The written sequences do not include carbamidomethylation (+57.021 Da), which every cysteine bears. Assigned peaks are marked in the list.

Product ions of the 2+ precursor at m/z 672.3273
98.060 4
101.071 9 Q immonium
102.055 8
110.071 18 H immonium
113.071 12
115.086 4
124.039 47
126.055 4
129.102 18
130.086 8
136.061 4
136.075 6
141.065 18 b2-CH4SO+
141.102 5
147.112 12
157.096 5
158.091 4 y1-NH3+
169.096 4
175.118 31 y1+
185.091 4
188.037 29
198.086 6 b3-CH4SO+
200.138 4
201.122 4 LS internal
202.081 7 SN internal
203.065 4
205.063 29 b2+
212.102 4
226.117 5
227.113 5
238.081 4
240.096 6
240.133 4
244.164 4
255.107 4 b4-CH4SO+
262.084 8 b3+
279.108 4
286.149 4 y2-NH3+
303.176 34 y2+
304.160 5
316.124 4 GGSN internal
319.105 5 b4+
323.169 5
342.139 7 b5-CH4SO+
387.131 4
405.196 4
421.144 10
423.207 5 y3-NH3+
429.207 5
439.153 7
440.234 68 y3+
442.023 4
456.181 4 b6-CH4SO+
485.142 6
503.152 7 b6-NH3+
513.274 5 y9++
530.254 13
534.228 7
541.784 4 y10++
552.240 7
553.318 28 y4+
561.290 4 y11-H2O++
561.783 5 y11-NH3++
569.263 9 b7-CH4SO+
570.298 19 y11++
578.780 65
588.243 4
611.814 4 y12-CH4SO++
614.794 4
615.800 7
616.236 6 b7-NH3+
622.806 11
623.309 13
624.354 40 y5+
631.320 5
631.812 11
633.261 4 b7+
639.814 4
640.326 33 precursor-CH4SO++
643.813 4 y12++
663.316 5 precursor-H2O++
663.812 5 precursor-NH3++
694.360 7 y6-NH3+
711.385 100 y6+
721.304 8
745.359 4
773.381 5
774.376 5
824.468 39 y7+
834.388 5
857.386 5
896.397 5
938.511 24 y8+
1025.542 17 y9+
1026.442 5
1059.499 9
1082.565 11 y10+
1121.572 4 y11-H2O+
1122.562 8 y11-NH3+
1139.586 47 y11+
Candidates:
  GM(+15.99)GGSNLSAIHQR: 0.99
Modifications: oxidation on M2 | Chemical formula: C53H90N20O19S | Calculated monoisotopic mass: 1342.6412 Da | Bonds covered: 12 of 12 | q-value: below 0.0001 | Species: Sparus aurata | Neutral mass: 1342.640 Da | Stretches of unproven order: none

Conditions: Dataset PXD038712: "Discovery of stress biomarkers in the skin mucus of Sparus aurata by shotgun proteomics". In terms of species, the sample is from Sparus aurata. The sample: material: skin mucus; treatment: hypoxia. The protein sample was treated with trypsin for digestion. The mass spectrometer used for acquisition was Q Exactive.